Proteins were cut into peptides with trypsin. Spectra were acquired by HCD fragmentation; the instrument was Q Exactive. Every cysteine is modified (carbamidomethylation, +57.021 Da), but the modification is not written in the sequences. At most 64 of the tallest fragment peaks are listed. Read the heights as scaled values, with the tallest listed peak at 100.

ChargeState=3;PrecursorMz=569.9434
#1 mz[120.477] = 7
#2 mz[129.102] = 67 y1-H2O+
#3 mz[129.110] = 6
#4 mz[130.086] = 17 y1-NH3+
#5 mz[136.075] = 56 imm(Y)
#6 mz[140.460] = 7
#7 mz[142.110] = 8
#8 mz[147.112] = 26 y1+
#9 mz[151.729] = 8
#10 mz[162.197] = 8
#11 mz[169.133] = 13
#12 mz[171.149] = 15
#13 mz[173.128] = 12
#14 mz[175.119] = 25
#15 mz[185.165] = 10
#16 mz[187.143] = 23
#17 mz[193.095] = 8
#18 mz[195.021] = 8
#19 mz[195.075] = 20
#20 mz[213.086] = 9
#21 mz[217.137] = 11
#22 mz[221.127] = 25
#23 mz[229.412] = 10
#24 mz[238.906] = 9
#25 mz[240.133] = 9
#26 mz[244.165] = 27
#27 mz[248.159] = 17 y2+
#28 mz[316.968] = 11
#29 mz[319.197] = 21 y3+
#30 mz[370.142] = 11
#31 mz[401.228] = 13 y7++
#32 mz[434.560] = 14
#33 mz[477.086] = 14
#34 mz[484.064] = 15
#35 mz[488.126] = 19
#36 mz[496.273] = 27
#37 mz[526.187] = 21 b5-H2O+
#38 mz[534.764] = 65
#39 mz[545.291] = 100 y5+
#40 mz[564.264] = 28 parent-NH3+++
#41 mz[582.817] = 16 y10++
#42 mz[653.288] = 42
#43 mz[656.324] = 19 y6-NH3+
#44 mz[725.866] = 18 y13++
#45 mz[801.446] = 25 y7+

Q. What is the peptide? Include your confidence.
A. QENGDYTVKQPEATK
Estimated confidence: almost certain, 99%
Runners-up: nothing close

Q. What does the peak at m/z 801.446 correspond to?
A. The identity of the m/z 801.446 peak is y7+: the last 7 residues (KQPEATK), charge 1+.

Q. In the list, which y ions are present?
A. y1, y2, y3, y5, y7, y10 and y13.

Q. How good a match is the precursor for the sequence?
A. Theoretical m/z 569.9443; mass error -1.6 ppm.